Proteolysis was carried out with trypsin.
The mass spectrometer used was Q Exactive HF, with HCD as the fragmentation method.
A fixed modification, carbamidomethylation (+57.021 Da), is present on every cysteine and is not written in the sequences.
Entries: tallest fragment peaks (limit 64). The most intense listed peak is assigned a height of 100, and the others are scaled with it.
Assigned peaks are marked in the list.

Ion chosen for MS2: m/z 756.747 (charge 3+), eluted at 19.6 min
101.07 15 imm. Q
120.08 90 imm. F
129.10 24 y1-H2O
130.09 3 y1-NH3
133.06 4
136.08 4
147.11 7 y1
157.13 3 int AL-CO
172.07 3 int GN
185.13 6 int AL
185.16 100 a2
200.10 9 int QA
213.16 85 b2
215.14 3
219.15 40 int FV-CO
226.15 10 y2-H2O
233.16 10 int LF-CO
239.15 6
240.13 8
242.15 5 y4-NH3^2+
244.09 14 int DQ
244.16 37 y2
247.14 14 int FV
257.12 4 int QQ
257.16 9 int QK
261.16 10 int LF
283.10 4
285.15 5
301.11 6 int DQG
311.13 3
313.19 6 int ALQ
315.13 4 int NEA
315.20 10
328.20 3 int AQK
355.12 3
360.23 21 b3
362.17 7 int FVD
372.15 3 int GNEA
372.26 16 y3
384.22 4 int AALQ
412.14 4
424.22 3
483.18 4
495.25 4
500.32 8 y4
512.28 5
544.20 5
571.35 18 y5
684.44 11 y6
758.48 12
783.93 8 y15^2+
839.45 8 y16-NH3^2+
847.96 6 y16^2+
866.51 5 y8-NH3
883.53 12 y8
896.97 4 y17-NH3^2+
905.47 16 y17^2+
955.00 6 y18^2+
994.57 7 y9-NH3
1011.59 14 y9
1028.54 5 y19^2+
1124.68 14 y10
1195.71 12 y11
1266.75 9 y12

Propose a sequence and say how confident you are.
VLFVDQGNEAALQQALAQKPK (99%)

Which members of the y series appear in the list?
y1, y2, y3, y4, y5, y6, y8, y9, y10, y11, y12, y15, y16, y17, y18 and y19.

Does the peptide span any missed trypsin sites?
Count: 0.

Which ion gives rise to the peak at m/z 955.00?
The annotation at m/z 955.00 is y18^2+, which stands for the last 18 residues (VDQGNEAALQQALAQKPK), charge 2+.

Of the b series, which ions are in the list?
b2 and b3.